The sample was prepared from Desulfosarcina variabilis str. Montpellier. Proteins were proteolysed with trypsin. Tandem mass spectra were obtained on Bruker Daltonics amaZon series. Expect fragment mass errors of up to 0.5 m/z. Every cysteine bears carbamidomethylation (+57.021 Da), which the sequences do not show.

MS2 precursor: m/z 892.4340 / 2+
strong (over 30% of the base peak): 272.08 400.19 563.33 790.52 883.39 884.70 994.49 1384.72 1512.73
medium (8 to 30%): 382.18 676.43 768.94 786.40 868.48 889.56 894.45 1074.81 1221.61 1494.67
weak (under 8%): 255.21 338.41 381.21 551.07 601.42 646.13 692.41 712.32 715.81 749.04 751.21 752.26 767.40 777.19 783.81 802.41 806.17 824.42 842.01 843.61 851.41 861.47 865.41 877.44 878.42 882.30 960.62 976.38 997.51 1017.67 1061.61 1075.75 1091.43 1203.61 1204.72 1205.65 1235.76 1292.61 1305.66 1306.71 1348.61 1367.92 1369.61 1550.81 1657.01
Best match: TM(ox)MVACGGAVNIYQPR (55%); TMM(ox)VACGGAVNIYQPR (45%)
Measured neutral mass: 1782.853 Da
Assignments (best match): {"255.21": "y2-NH3", "272.08": "y2", "382.18": "y3-H2O", "400.19": "y3", "563.33": "y4", "676.43": "y5", "692.41": "b6-H2O", "767.40": "b7", "790.52": "y6", "824.42": "b8", "842.01": "y15^2", "877.44": "b9-H2O", "878.42": "b9-NH3", "883.39": "p-H2O^2", "889.56": "y7", "960.62": "y8", "976.38": "b10-H2O", "994.49": "b10", "1017.67": "y9", "1074.81": "y10", "1075.75": "y10 iso1", "1091.43": "b11-NH3", "1203.61": "b12-H2O", "1221.61": "b12", "1305.66": "y12", "1306.71": "y12 iso1", "1384.72": "b13", "1494.67": "b14-H2O", "1512.73": "b14"}